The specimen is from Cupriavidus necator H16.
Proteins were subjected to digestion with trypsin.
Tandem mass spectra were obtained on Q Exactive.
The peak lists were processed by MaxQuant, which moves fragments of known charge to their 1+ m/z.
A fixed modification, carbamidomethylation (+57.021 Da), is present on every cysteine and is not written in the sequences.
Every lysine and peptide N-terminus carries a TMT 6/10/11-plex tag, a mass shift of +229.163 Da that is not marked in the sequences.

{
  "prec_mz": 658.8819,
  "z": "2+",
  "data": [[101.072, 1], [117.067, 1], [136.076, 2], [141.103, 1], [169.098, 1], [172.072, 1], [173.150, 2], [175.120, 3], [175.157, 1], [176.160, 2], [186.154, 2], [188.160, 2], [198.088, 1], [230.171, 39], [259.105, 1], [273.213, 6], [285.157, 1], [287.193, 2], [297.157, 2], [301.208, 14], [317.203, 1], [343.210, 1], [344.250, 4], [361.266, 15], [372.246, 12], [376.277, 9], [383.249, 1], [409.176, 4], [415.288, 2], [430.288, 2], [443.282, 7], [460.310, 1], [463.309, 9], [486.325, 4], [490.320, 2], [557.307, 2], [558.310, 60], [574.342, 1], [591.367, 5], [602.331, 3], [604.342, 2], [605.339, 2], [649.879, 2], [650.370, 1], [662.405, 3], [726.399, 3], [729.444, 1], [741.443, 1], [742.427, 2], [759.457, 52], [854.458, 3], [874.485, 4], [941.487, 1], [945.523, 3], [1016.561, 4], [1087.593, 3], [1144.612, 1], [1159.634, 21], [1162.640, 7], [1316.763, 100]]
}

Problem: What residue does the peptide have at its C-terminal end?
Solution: That is lysine (K).

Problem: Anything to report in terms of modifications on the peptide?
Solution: Nope.

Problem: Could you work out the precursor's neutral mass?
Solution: The expression (m/z − 1.00728) × 2 evaluates to 1315.749 Da.

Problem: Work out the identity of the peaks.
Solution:
y(1) 376.277
y(2) 463.309
y(3) 591.367
y(4) 662.405
y(5) 759.457
y(6) 874.485
y(7) 945.523
y(8) 1016.561
b(1) 301.208
b(2) 372.246
b(3) 443.282
b(4) 558.310
b(6) 726.399
b(7) 854.458
b(8) 941.487
y(3)-17 574.342
y(5)-18 741.443
y(5)-17 742.427
a(1) 273.213
a(2) 344.250
a(3) 415.288
precursor-18^2+ 649.879
precursor-17^2+ 650.370
precursor 1316.763
int PA-28 141.103
int PA 169.098
int PAQ 297.157
immonium Q 101.072
cleaved tag 230.171

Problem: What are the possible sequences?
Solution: AAADPAQSK
Posterior probability: 99%

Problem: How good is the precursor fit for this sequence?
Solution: The m/z should be 658.8824 in theory, so the error is -0.7 ppm.

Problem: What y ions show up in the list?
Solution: y1, y2, y3, y4, y5, y6, y7 and y8.

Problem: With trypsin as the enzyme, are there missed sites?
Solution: No.